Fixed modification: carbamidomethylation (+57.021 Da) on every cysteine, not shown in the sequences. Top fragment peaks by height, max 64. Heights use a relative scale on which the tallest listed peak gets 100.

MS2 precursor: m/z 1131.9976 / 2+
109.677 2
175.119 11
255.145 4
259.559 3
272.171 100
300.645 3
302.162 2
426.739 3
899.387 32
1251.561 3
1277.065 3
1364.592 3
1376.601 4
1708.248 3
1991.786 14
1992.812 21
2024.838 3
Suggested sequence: (+42.01)-AEGAAGREDPAPPDAAGGEDDPR (60%)
Measured neutral mass: 2261.981 Da
Assignments: 175.119 y1 | 255.145 y2-NH3 | 272.171 y2 | 899.387 b9 | 1364.592 y14 | 1376.601 b14 | 1991.786 b21

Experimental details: Derived from Homo sapiens. The sample: run type: fraction series; material: kidney cortex biopsy, pooled; fraction: gel slice 06. The enzyme used for digestion was trypsin. Tandem mass spectra were obtained on Q Exactive HF.